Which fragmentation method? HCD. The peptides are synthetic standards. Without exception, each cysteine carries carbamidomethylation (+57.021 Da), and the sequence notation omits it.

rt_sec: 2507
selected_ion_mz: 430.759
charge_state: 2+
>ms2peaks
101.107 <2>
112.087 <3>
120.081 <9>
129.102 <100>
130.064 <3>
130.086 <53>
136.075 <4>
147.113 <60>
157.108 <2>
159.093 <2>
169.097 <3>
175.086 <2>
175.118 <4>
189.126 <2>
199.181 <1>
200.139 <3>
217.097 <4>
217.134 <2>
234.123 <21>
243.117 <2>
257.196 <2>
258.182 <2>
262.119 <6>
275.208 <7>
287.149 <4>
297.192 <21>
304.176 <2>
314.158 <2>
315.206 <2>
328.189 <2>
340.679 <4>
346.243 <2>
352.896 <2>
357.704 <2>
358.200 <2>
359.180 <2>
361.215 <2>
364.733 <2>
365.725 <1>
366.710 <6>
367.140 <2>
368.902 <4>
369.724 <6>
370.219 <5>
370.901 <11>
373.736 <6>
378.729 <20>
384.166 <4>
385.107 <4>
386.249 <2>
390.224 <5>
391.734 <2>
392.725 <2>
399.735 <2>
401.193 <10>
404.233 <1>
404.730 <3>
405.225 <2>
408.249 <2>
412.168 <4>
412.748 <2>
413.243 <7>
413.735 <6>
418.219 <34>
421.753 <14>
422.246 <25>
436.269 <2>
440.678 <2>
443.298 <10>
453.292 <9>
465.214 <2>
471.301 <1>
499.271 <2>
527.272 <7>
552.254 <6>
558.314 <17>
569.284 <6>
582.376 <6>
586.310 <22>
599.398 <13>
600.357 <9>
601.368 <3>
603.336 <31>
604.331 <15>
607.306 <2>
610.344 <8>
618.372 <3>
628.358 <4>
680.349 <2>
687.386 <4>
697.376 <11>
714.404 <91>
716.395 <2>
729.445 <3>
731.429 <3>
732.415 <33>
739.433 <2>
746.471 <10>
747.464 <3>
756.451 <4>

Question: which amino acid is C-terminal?
K (lysine).

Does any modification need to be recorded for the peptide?
Nope.

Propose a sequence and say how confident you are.
NFRPAKK [very strong, 99%]

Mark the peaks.
  101.107 imm(K)
  112.087 imm(R-NH3)
  120.081 imm(F)
  129.102 y1-H2O+
  130.086 y1-NH3+
  147.113 y1+
  169.097 internal PA
  200.139 internal AK
  234.123 a2+
  257.196 y2-H2O+
  258.182 y2-NH3+
  262.119 b2+
  275.208 y2+
  297.192 internal PAK
  304.176 internal FR
  346.243 y3+
  357.704 b6++
  373.736 y6++
  390.224 a3+
  401.193 b3-NH3+
  418.219 b3+
  421.753 precursor-H2O++
  422.246 precursor-NH3++
  443.298 y4+
  453.292 internal RPAK
  558.314 a5+
  569.284 b5-NH3+
  582.376 y5-NH3+
  586.310 b5+
  599.398 y5+
  697.376 b6-NH3+
  714.404 b6+
  729.445 y6-NH3+
  746.471 y6+

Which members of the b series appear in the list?
b2, b3, b5 and b6.

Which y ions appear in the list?
y1, y2, y3, y4, y5 and y6.